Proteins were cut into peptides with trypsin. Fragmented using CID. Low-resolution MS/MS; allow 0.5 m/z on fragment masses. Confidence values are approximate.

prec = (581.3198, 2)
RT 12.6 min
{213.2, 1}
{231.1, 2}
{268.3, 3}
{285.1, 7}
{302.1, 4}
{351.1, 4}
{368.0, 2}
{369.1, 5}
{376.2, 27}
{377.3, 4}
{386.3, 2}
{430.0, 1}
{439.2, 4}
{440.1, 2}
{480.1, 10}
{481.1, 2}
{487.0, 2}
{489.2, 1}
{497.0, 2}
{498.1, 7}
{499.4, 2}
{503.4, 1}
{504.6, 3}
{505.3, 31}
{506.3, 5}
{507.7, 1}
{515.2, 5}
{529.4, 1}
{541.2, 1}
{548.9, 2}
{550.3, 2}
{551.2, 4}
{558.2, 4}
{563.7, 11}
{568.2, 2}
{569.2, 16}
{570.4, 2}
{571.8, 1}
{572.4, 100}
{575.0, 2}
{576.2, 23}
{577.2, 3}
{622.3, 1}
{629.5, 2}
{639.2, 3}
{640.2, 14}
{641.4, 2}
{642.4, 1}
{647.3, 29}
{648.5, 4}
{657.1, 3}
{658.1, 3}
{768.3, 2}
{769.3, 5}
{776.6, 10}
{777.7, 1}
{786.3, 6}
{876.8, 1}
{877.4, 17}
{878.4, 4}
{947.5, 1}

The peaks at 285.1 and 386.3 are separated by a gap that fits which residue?
Gap of 101.2 observed, consistent with residue mass 101.0 for threonine (T).

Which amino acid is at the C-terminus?
Lysine, i.e. K.

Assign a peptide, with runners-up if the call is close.
QGVTEAAEK(tmt) (99%)

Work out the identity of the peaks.
- 376.2: y1
- 505.3: y2
- 576.2: y3
- 647.3: y4
- 776.6: y5
- 877.4: y6
- 439.2: y6++
- 285.1: b3
- 386.3: b4
- 515.2: b5
- 786.3: b8
- 369.1: b4-NH3
- 498.1: b5-NH3
- 569.2: b6-NH3
- 639.2: b7-H2O
- 640.2: b7-NH3
- 769.3: b8-NH3
- 572.4: prec-H2O++
- 377.3: y1 isotope
- 506.3: y2 isotope
- 570.4: b6-NH3 isotope
- 577.2: y3 isotope
- 648.5: y4 isotope
- 777.7: y5 isotope
- 878.4: y6 isotope

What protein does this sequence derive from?
Beta-synuclein (SNCB, Q16143, Homo sapiens), residues 24 to 32; it is shared, with other genes numbering 3.

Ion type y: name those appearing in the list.
y1, y2, y3, y4, y5 and y6.

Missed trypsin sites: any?
No, none.